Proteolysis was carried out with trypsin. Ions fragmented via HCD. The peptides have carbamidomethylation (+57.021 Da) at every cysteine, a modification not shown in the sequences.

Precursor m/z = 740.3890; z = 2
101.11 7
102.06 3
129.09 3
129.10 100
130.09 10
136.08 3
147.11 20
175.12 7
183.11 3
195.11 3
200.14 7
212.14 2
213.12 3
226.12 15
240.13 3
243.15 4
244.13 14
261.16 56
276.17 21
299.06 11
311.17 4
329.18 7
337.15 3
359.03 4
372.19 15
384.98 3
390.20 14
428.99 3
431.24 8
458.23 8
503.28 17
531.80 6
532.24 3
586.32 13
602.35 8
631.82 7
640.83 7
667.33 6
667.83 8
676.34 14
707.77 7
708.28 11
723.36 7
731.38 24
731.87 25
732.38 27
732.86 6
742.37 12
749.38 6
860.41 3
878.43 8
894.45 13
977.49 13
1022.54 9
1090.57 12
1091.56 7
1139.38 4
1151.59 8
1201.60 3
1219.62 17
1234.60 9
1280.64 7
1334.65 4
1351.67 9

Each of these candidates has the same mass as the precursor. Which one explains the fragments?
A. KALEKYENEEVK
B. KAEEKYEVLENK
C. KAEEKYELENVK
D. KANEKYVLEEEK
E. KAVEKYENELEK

Answer B: KAEEKYEVLENK.

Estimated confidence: very high, 99%
Fragment annotation: 147.11 = y(1)+; 261.16 = y(2)+; 390.20 = y(3)+; 503.28 = y(4)+; 602.35 = y(5)+; 731.38 = y(6)+; 894.45 = y(7)+; 1022.54 = y(8)+; 1151.59 = y(9)+; 1280.64 = y(10)+; 640.83 = y(10)++; 1351.67 = y(11)+; 676.34 = y(11)++; 200.14 = b(2)+; 329.18 = b(3)+; 458.23 = b(4)+; 586.32 = b(5)+; 749.38 = b(6)+; 878.43 = b(7)+; 977.49 = b(8)+; 1090.57 = b(9)+; 1219.62 = b(10)+; 667.33 = b(11)++; 129.10 = y(1)-H2O+; 130.09 = y(1)-NH3+; 243.15 = y(2)-H2O+; 244.13 = y(2)-NH3+; 372.19 = y(3)-H2O+; 631.82 = y(10)-H2O++; 1334.65 = y(11)-NH3+; 667.83 = y(11)-NH3++; 183.11 = b(2)-NH3+; 311.17 = b(3)-H2O+; 860.41 = b(7)-H2O+; 1201.60 = b(10)-H2O+; 101.11 = a(1)+; 731.87 = precursor-NH3++; 102.06 = immonium E; 136.08 = immonium Y; 732.38 = precursor-NH3++ 13C